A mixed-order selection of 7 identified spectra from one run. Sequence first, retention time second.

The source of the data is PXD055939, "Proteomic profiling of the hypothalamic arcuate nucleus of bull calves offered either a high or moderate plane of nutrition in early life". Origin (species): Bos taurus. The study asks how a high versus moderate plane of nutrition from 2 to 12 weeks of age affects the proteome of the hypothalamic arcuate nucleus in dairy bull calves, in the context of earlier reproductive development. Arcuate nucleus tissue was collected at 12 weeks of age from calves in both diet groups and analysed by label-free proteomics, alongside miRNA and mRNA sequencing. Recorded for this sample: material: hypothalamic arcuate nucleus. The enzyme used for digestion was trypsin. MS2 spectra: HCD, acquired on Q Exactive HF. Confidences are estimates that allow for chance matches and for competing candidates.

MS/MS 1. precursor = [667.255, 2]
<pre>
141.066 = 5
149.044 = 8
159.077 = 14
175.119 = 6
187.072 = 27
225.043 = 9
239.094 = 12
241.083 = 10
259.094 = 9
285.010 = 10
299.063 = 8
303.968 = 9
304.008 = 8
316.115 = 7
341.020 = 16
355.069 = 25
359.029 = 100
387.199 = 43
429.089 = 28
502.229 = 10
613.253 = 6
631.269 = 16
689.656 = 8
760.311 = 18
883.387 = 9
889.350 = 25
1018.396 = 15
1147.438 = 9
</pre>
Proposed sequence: GEEEEEEDPDR - 0.99
Fragment annotation: a2 159.077; y1 175.119; b2 187.072; internal EE-H2O 241.083; internal EE 259.094; b3 316.115; y3 387.199; y4 502.229; y5-H2O 613.253; y5 631.269; y6 760.311; y7 889.350; y8 1018.396; y9 1147.438
RT (min): 16.6

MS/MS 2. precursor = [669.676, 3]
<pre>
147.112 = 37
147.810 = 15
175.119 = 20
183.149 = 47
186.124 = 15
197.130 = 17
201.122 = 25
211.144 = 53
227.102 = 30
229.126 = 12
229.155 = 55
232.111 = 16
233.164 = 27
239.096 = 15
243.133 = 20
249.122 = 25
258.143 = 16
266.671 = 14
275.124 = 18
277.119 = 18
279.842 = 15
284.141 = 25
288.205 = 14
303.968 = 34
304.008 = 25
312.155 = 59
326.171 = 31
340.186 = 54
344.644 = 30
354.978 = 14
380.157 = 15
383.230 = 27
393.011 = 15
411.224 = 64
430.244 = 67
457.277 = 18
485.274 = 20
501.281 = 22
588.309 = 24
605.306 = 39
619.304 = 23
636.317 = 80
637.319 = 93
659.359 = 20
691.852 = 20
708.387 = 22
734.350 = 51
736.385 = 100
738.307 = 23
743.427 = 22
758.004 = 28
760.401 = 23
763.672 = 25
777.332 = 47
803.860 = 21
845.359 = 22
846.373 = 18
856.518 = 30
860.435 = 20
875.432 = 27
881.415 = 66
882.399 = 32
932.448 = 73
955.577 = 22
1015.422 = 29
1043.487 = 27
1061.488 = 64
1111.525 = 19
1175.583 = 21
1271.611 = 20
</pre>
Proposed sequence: PVDVPEVPLEGDTASAPWK - 0.99
Fragment annotation: y1 147.112; b2 197.130; b3 312.155; internal VPE 326.171; internal PLE 340.186; a4 383.230; b4 411.224; y3 430.244; y4 501.281; y5 588.309; b6-H2O 619.304; y12^2+ 636.317; b6 637.319; y6 659.359; b7 736.385; y7 760.401; y8 875.432; y9 932.448; y10-H2O 1043.487; y10 1061.488; y12 1271.611
RT (min): 85.8

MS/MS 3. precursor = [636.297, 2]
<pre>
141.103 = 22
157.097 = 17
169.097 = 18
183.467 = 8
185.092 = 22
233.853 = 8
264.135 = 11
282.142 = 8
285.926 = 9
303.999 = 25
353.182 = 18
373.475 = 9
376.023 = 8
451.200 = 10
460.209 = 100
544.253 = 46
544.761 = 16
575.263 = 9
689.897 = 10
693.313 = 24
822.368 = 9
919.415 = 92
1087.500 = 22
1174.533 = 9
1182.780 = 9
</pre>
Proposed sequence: PSPAPETSSAGDR - 0.99
Fragment annotation: internal PA-CO 141.103; a2 157.097; internal PA 169.097; b2 185.092; b3-H2O 264.135; b3 282.142; b4 353.182; y9-H2O^2+ 451.200; y9^2+ 460.209; y11^2+ 544.253; y7 693.313; y9 919.415; y11 1087.500; y12 1174.533
RT (min): 18.1

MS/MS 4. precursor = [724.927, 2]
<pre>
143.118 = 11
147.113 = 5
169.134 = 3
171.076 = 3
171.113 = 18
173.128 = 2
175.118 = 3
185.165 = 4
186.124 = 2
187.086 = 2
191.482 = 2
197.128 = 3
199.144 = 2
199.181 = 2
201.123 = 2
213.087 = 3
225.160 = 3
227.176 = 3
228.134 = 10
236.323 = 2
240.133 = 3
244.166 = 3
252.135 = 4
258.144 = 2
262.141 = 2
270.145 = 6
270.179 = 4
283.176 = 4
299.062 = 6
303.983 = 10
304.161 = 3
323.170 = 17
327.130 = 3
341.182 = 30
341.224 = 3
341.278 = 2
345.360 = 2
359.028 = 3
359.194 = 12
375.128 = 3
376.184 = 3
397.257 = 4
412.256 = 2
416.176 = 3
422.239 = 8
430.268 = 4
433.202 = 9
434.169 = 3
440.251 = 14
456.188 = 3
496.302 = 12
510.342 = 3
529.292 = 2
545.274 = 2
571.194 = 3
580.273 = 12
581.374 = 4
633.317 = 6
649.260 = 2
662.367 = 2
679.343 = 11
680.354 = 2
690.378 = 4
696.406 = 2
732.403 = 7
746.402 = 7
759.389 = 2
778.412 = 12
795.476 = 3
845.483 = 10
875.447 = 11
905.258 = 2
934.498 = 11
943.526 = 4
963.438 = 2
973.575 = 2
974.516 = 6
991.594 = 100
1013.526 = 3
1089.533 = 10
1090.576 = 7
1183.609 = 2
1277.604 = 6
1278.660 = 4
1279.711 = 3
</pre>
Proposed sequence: AVSTVPVVDALHLK - 0.99
Fragment annotation: a2 143.118; y1 147.113; internal VP-CO 169.134; b2 171.113; internal TV-CO 173.128; internal VP 197.128; internal VV 199.144; internal TV 201.123; b3-H2O 240.133; b3 258.144; b4-H2O 341.182; b4 359.194; y3 397.257; b5-H2O 440.251; y9^2+ 496.302; y4 510.342; y5 581.374; y6 696.406; y7 795.476; y9-H2O 973.575; y9 991.594
RT (min): 89.6

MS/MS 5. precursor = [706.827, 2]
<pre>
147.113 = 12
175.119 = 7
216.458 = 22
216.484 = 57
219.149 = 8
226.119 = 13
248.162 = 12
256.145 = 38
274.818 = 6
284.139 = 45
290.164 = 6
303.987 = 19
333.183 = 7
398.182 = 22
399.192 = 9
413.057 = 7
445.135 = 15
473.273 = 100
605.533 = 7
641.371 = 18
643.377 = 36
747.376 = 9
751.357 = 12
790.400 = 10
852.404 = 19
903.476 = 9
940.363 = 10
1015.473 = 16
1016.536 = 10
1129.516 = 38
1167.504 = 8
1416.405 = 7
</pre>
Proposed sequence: PWNYTYDPQTK - 0.99
Fragment annotation: y1 147.113; internal PQ 226.119; y2 248.162; a2 256.145; b2 284.139; b3 398.182; y4 473.273; y6 751.357; y7 852.404; y8 1015.473; y9 1129.516
RT (min): 50.8

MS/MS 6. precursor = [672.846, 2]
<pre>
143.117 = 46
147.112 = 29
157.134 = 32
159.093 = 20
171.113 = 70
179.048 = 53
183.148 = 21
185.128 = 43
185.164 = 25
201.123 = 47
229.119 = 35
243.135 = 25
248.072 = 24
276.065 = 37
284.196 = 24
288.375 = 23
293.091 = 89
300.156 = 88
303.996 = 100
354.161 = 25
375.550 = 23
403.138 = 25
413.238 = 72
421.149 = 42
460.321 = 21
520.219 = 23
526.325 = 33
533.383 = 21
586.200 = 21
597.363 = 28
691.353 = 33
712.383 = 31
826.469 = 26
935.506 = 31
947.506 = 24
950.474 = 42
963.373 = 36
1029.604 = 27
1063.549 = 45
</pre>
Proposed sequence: AVELLADIVQNC(cam) - 0.99
Fragment annotation: a2 143.117; internal LA-CO 157.134; b2 171.113; y1 179.048; internal LA 185.128; internal VE-CO 201.123; internal VE 229.119; internal EL 243.135; y2-NH3 276.065; y2 293.091; b3 300.156; y3-H2O 403.138; b4 413.238; y3 421.149; y4 520.219; b5 526.325; b6 597.363; b7 712.383
RT (min): 94.7

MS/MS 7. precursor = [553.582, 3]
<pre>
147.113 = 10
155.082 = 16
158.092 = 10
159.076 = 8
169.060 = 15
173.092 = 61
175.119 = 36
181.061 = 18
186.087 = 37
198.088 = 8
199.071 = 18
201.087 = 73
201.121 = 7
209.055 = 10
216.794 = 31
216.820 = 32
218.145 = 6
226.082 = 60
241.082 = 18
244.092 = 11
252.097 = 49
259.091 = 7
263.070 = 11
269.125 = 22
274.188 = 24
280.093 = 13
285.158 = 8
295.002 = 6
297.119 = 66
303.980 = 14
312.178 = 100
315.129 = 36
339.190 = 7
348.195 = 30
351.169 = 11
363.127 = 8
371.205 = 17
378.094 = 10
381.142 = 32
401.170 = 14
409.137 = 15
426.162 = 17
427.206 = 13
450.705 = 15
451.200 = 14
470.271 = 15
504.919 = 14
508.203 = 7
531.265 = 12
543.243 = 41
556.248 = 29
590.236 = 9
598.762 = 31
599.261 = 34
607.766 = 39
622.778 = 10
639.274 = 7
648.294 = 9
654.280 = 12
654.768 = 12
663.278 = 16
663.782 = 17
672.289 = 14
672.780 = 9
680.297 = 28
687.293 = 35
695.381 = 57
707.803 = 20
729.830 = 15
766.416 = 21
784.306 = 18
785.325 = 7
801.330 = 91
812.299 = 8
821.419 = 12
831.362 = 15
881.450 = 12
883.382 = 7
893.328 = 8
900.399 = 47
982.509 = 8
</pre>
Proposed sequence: AEVDM(ox)DTDAPQVSHK - 0.99
Fragment annotation: y1 147.113; a2 173.092; b2 201.087; y6-H2O^2+ 339.190; y6^2+ 348.195; y3 371.205; internal DM(ox)D 378.094; y4 470.271; y11^2+ 622.778; y12-CH4SO^2+ 648.294; y12^2+ 680.297; y6 695.381; y13^2+ 729.830; y7 766.416; y8 881.450; b8 893.328; y9 982.509
RT (min): 22.4